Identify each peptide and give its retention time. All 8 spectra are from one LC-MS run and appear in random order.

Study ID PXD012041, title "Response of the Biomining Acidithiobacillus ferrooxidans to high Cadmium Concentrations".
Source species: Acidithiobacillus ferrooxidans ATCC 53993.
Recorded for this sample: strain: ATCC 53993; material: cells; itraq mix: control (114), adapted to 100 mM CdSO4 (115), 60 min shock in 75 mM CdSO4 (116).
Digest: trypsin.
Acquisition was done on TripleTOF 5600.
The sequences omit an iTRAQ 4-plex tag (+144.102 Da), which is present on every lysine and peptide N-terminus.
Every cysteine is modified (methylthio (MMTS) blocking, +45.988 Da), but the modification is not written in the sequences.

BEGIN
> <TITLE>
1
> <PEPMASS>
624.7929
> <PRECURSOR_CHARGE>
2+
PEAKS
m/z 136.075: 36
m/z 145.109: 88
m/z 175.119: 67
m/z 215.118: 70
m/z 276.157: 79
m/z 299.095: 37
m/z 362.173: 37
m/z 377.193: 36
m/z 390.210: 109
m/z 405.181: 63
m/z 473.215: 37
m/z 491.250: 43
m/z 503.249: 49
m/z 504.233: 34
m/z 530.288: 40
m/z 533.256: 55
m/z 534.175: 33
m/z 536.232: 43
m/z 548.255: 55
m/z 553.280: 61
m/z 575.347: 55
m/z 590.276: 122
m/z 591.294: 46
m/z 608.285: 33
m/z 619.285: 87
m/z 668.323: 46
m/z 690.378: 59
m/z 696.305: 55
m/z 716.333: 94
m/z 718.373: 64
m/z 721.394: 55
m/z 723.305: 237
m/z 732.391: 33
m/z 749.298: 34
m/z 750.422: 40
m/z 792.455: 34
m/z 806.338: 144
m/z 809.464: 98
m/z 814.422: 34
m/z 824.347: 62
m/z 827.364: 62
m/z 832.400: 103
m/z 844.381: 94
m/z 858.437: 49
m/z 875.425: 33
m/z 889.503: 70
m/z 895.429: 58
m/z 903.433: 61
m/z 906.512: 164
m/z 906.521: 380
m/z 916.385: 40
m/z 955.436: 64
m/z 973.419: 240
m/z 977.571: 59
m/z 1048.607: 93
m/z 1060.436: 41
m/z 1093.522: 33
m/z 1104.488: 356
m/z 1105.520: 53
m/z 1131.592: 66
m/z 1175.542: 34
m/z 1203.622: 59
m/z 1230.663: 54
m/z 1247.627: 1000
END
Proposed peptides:
1) MEQYYGTGR - almost certain
Annotation:
175.119 y1 +R
390.210 y4 +GTG
553.280 y5 +Y
716.333 y6 +Y
844.381 y7 +Q
973.419 y8 +E
533.256 b3 +MEQ
696.305 b4 +Y
916.385 b6 +YG
827.364 y7-NH3
955.436 y8-H2O
377.193 a2
136.075 Imm-Y
145.109 whole tag
Eluted at 37.2 min

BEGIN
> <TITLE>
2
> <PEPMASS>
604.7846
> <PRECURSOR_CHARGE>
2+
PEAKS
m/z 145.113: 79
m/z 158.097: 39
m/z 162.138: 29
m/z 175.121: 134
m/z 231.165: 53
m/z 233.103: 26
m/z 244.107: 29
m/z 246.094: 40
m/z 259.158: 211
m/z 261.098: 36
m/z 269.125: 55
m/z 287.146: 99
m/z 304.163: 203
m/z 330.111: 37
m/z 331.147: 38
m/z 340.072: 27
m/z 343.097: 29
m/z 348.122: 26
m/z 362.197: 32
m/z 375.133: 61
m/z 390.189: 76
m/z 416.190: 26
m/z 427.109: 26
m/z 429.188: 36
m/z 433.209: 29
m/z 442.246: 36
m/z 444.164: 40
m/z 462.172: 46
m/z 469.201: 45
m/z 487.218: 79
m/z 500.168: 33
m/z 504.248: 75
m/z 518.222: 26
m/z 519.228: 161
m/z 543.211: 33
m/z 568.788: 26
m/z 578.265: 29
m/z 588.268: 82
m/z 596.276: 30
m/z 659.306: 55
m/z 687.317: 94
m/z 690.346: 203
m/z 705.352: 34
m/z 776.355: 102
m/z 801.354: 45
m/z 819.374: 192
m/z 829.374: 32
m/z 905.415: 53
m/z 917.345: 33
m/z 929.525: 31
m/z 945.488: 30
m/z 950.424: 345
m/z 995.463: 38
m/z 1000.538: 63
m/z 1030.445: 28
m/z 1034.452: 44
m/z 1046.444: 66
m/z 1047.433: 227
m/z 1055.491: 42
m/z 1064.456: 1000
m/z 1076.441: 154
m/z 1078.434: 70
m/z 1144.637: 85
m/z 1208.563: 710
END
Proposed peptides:
1) NMESVAEER - almost certain
Annotation:
175.121 y1 +R
304.163 y2 +E
433.209 y3 +E
504.248 y4 +A
690.346 y6 +SV
819.374 y7 +E
950.424 y8 +M
390.189 b2 +NM
519.228 b3 +E
905.415 b7
1034.452 b8 +E
487.218 y4-NH3
244.107 y4-NH3++
588.268 b4-H2O
687.317 b5-H2O
362.197 a2
596.276 parent-NH3++
1208.563 parent
330.111 internal MES-H2O
348.122 internal MES
Eluted at 33.8 min

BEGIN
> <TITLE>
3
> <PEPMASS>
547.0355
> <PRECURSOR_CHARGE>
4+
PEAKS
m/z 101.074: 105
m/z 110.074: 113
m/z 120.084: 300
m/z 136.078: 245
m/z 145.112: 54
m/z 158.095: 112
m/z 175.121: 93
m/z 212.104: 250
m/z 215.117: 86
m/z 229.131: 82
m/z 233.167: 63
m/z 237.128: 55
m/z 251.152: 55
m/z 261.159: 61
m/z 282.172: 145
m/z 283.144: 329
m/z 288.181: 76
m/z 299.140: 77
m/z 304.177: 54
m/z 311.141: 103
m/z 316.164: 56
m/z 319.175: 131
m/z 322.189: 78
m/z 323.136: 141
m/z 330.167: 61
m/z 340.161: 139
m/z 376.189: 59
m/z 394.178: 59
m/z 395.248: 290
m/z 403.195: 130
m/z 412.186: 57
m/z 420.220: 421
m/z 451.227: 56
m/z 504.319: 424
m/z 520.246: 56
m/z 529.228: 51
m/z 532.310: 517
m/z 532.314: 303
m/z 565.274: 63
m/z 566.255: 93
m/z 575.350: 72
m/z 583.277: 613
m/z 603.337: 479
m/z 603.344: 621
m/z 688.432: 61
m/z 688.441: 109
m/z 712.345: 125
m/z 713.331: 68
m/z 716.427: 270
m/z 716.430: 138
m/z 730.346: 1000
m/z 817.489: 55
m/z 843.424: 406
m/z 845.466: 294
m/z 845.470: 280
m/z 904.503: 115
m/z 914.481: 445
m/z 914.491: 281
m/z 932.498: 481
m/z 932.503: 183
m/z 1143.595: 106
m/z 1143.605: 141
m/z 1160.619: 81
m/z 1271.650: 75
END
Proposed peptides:
1) HLHALESPNQAIFYTSGR - almost certain
Annotation:
175.121 y1 +R
319.175 y3 +SG
420.220 y4 +T
583.277 y5 +Y
730.346 y6 +F
843.424 y7 +I
914.481 y8 +A
282.172 b1 +H
395.248 b2 +L
532.310 b3 +H
603.344 b4 +A
716.430 b5 +L
845.470 b6 +E
932.503 b7 +S
1143.605 b9 +PN
1271.650 b10 +Q
158.095 y1-NH3
215.117 y2-NH3
403.195 y4-NH3
565.274 y5-H2O
566.255 y5-NH3
283.144 y5-H2O++
712.345 y6-H2O
713.331 y6-NH3
914.491 b7-H2O
504.319 a3
575.350 a4
688.432 a5
904.503 a7
212.104 internal PN
261.159 internal IF
322.189 internal LHA
330.167 internal LES
340.161 internal PNQ
394.178 internal FYT-H2O
412.186 internal FYT
451.227 internal HALE
110.074 Imm-H
136.078 Imm-Y
Eluted at 78.6 min

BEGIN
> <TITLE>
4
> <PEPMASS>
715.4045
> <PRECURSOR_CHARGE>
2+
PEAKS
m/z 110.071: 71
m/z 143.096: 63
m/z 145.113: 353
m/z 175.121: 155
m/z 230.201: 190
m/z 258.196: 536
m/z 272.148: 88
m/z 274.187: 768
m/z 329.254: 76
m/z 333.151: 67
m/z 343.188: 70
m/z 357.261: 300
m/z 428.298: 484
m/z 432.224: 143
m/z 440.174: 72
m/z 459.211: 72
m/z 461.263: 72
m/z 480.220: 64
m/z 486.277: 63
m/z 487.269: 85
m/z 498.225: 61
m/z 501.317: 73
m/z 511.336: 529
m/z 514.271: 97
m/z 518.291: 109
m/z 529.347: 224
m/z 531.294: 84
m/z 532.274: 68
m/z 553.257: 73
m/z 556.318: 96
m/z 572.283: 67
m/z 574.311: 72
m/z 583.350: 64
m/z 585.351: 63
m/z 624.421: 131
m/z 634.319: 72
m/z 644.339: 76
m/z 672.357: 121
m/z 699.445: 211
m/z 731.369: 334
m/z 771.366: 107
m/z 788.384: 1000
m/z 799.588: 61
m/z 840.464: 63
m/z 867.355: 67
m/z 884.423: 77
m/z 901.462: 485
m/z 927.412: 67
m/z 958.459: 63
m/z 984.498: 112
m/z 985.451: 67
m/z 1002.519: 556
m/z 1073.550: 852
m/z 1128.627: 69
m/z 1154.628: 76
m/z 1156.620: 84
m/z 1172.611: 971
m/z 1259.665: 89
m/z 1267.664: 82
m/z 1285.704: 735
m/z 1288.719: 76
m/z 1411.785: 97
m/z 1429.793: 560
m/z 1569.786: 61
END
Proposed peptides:
1) IVATLGPASSDVR - almost certain
Annotation:
175.121 y1 +R
274.187 y2 +V
634.319 y6
731.369 y7 +P
788.384 y8 +G
901.462 y9 +L
1002.519 y10 +T
1073.550 y11 +A
1172.611 y12 +V
258.196 b1 +I
357.261 b2 +V
428.298 b3 +A
529.347 b4 +T
699.445 b6 +LG
1156.620 b11
459.211 y4-NH3
771.366 y8-NH3
984.498 y10-H2O
1154.628 y12-H2O
511.336 b4-H2O
624.421 b5-H2O
230.201 a1
Eluted at 76.2 min

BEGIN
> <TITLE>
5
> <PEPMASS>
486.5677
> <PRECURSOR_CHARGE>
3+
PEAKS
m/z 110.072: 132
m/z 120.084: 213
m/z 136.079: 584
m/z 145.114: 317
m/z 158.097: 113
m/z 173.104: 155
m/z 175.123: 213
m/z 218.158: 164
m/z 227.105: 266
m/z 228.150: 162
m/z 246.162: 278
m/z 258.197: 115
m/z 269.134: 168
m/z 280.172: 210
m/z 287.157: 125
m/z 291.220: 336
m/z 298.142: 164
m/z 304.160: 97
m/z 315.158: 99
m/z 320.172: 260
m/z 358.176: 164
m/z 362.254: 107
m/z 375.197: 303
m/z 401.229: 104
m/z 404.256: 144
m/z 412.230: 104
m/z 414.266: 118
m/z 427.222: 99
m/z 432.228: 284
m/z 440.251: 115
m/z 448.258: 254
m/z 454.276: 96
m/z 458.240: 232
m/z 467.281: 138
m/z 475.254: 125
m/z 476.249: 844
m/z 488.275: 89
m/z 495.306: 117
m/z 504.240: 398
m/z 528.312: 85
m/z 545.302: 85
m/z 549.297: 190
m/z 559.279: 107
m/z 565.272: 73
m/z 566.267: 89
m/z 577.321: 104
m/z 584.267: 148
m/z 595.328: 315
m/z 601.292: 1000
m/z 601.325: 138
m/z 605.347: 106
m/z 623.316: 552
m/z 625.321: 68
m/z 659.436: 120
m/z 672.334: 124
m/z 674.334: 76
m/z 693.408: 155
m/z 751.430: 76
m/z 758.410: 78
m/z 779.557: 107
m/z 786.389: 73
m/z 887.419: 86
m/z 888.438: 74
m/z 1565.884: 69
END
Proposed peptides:
1) TTEFYAPEAER - almost certain
Annotation:
304.160 y2 +ER
375.197 y3 +A
504.240 y4 +E
601.292 y5 +P
672.334 y6 +A
246.162 b1 +T
476.249 b3 +TE
623.316 b4 +F
786.389 b5 +Y
358.176 y3-NH3
584.267 y5-NH3
458.240 b3-H2O
448.258 a3
298.142 internal APE
136.079 Imm-Y
Eluted at 55.6 min

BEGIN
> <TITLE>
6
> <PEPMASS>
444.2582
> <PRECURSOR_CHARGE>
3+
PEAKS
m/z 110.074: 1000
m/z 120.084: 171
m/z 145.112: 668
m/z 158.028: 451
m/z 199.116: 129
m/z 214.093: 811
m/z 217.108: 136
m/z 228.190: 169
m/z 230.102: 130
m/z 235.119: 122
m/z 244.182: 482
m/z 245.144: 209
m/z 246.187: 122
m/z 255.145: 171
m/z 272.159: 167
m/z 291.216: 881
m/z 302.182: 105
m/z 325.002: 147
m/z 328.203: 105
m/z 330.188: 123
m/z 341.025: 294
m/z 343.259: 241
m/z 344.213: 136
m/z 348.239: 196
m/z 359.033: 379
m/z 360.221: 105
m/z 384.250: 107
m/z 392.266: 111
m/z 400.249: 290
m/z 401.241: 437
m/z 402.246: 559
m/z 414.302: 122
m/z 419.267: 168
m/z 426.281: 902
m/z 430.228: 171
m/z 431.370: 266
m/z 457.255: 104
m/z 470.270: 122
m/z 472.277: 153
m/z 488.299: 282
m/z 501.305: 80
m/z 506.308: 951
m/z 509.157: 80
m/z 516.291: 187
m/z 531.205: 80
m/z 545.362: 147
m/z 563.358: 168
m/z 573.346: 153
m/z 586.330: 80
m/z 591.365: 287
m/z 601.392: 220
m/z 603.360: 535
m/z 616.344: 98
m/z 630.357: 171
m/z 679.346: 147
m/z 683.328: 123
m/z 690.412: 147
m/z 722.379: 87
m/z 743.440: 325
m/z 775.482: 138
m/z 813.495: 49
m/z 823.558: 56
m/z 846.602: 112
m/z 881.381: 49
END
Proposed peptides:
1) VVTFHPSQK - almost certain
Annotation:
291.216 y1 +K
506.308 y3 +SQ
603.360 y4 +P
302.182 y4++
244.182 b1 +V
591.365 b4 +VTF
402.246 y2-NH3
488.299 y3-H2O
245.144 y3-NH3++
586.330 y4-NH3
426.281 b3-H2O
235.119 internal HP
110.074 Imm-H
Eluted at 45.5 min

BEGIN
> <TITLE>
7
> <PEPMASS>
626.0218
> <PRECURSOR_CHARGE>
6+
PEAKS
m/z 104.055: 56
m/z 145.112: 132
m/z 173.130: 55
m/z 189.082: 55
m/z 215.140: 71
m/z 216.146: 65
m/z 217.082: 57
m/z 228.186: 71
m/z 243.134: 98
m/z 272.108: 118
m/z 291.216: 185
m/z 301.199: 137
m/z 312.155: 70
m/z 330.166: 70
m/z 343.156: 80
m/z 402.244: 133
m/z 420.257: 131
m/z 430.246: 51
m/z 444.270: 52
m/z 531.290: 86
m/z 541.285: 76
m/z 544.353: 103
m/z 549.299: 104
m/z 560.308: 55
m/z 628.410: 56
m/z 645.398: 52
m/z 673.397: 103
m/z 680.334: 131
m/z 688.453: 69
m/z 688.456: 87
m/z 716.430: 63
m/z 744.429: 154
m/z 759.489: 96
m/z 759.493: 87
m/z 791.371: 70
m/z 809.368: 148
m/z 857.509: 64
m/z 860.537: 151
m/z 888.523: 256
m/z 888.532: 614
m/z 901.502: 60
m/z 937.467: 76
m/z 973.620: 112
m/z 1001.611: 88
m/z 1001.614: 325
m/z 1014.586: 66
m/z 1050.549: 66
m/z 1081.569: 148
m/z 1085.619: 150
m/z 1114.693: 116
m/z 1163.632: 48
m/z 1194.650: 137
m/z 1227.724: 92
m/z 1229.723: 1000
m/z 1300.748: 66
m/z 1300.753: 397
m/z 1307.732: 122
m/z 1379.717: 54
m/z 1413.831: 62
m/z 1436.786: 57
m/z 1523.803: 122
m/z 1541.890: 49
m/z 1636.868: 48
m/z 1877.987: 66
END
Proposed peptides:
1) ALSKAEILDAIAGMTVLELSELIKEMEEK - almost certain
Annotation:
291.216 y1 +K
420.257 y2 +E
549.299 y3 +E
680.334 y4 +M
809.368 y5 +E
1081.569 y6 +K
541.285 y6++
1194.650 y7 +I
1307.732 y8 +L
1436.786 y9 +E
1523.803 y10 +S
1636.868 y11 +L
216.146 b1 +A
688.456 b4 +LSK
759.493 b5 +A
888.532 b6 +E
1001.614 b7 +I
1114.693 b8 +L
1229.723 b9 +D
1300.753 b10 +A
1413.831 b11 +I
1541.890 b13 +AG
402.244 y2-H2O
531.290 y3-H2O
791.371 y5-H2O
860.537 a6
973.620 a7
217.082 internal SE
243.134 internal EI
544.353 internal LSKA
560.308 internal SKAE
628.410 internal ELIK
104.055 Imm-M
Eluted at 194.1 min

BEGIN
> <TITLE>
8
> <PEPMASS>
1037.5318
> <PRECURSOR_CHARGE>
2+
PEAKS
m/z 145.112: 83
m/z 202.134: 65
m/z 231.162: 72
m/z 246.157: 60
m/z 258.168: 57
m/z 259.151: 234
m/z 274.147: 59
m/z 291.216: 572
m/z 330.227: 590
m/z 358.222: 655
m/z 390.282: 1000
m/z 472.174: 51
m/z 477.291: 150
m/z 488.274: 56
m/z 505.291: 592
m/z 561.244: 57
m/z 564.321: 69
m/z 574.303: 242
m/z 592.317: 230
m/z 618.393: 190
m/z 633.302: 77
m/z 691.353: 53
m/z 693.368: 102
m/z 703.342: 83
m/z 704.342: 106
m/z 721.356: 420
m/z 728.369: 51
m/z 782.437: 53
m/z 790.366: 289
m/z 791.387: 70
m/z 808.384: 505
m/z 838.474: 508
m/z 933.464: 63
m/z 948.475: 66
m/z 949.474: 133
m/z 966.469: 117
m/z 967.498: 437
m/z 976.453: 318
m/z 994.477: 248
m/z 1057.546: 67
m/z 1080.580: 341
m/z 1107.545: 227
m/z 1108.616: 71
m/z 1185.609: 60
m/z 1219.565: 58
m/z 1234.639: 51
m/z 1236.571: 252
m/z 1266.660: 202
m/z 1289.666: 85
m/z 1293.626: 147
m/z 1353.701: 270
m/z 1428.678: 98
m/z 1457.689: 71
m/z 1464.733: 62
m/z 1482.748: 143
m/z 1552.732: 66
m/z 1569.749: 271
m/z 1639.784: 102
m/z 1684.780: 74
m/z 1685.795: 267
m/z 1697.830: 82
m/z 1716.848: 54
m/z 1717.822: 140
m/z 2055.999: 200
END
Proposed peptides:
1) GGVFSESWLEGYLDVK - almost certain
Annotation:
291.216 y1 +K
390.282 y2 +V
618.393 y4 +LD
838.474 y6 +GY
967.498 y7 +E
1080.580 y8 +L
1266.660 y9 +W
1353.701 y10 +S
1482.748 y11 +E
1716.848 y13 +FS
202.134 b1 +G
259.151 b2 +G
358.222 b3 +V
505.291 b4 +F
592.317 b5 +S
721.356 b6 +E
808.384 b7 +S
994.477 b8 +W
1107.545 b9 +L
1236.571 b10 +E
1293.626 b11 +G
1569.749 b13 +YL
1684.780 b14 +D
488.274 y3-NH3
1464.733 y11-H2O
1552.732 y12-NH3
574.303 b5-H2O
703.342 b6-H2O
790.366 b7-H2O
976.453 b8-H2O
231.162 a2
330.227 a3
477.291 a4
564.321 a5
693.368 a6
966.469 a8
Eluted at 155.2 min